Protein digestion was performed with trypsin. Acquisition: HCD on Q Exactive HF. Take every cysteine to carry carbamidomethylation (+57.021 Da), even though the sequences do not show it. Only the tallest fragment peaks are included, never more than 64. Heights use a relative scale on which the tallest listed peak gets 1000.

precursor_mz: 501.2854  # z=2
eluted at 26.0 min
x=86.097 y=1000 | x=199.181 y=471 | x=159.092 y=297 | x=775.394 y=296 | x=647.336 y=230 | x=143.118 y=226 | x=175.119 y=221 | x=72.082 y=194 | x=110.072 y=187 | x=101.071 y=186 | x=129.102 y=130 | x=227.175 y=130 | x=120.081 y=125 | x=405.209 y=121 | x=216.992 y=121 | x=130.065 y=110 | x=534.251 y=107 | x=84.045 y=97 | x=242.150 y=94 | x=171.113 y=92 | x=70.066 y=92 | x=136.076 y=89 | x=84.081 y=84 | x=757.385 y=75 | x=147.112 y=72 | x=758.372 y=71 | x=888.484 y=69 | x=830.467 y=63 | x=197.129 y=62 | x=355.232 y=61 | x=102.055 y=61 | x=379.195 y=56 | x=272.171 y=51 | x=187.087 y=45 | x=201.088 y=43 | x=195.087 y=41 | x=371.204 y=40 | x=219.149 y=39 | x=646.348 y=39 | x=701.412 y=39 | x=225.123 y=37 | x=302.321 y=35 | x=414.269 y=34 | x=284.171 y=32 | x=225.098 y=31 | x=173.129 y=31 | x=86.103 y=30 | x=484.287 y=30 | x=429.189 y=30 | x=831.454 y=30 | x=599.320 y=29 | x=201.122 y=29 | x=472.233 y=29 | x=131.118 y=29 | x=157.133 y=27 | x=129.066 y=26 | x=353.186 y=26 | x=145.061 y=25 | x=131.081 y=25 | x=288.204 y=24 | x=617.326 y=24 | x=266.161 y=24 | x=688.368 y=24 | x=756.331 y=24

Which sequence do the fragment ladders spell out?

For the precursor at m/z 501.2854 in charge state 2+, the neutral mass is 1000.556 Da.

y series, reading in from the C-terminus, initial value water plus a proton (19.018):
y1 175.119: +156.101 = R
y3 405.209: +230.090 = a gap (could be E + T, or M + V, in either order)
y4 534.251: +129.042 = E
y5 647.336: +113.085 = L/I
y6 775.394: +128.058 = Q
y7 888.484: +113.090 = L/I
Spacing between the final y ion and MH+: 113.08 = L/I

We read the b series from the N-terminus, starting from a proton (1.007):
b2 227.175: +226.168 = a mass that would fit L/I + L/I
b3 355.232: +128.057 = Q

Partial sequence: LLQLE[230.090 Da]R. L is written for L/I.

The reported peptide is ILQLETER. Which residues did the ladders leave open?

TE weighs 230.090, for the gap of 230.090.
The peptide's calculated mass is 1000.555 Da.

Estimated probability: 99%
Ion assignments:
- y1, 175.119
- y3, 405.209
- y4, 534.251
- y5, 647.336
- y6, 775.394
- y7, 888.484
- b2, 227.175
- b3, 355.232
- y6-H2O, 757.385
- y6-NH3, 758.372
- y6-H2O²⁺, 379.195
- a2, 199.181
- LQ internal, 242.150
- imm. E-H2O, 84.045
- imm. L/I, 86.097
- imm. Q, 101.071
- imm. E, 102.055